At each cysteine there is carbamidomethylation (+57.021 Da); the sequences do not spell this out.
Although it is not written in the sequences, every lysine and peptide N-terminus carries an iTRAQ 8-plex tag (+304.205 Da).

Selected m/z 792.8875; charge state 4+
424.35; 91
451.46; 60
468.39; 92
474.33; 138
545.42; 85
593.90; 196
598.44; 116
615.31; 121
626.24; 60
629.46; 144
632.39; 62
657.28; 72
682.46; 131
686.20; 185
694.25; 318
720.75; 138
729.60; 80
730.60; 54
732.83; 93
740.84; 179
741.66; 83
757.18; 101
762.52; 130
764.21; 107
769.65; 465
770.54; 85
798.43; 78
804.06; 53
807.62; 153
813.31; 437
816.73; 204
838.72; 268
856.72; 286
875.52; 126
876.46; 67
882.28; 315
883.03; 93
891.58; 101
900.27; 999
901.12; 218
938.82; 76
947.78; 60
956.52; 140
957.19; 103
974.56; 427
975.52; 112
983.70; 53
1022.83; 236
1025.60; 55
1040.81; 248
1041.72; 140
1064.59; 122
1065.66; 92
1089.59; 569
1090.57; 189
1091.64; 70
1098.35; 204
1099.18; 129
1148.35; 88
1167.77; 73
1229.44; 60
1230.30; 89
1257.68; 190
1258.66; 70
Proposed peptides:
- YM(+15.99)M(+15.99)IVDPAISSSGPAGSYRPYDEGLR: 0.99
Modified residues: oxidation on M2 and oxidation on M3
Precursor mass error: -0.0 ppm
Explained intensity: 54%
Bond coverage: 13 of 25
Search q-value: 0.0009
Precursor neutral mass: 3167.521 Da
Stretches of unproven order: P7-A8, P14-D22, E23-R26
Peak annotations:
424.35; 91 unassigned
451.46; 60 unassigned
468.39; 92 b1
474.33; 138 y4
545.42; 85 unassigned
593.90; 196 unassigned
598.44; 116 unassigned
615.31; 121 b2
626.24; 60 unassigned
629.46; 144 unassigned
632.39; 62 unassigned
657.28; 72 unassigned
682.46; 131 unassigned
686.20; 185 unassigned
694.25; 318 y20^3
720.75; 138 unassigned
729.60; 80 unassigned
730.60; 54 unassigned
732.83; 93 unassigned
740.84; 179 y13^2
741.66; 83 unassigned
757.18; 101 unassigned
762.52; 130 b3
764.21; 107 unassigned
769.65; 465 y14^2
770.54; 85 unassigned
798.43; 78 unassigned
804.06; 53 y15-H2O^2
807.62; 153 unassigned
813.31; 437 y15^2
816.73; 204 unassigned
838.72; 268 unassigned
856.72; 286 y16^2
875.52; 126 b4
876.46; 67 b4 isotope
882.28; 315 unassigned
883.03; 93 unassigned
891.58; 101 unassigned
900.27; 999 y17^2
901.12; 218 unassigned
938.82; 76 unassigned
947.78; 60 unassigned
956.52; 140 y18^2 or b5-H2O
957.19; 103 unassigned
974.56; 427 b5
975.52; 112 b5 isotope
983.70; 53 unassigned
1022.83; 236 unassigned
1025.60; 55 unassigned
1040.81; 248 y20^2
1041.72; 140 unassigned
1064.59; 122 unassigned
1065.66; 92 unassigned
1089.59; 569 b6
1090.57; 189 b6 isotope
1091.64; 70 unassigned
1098.35; 204 y21^2
1099.18; 129 unassigned
1148.35; 88 unassigned
1167.77; 73 unassigned
1229.44; 60 unassigned
1230.30; 89 unassigned
1257.68; 190 b8
1258.66; 70 b8 isotope

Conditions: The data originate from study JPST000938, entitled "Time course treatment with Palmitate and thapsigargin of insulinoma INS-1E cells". Material from Rattus rattus was analysed. Conditions of this sample: material: INS-1E insulinoma cells; strain: INS-1E. Peptides were generated by digestion with trypsin. Recorded with CID fragmentation (instrument: LTQ Orbitrap Velos). Expect fragment mass errors of up to 0.5 m/z.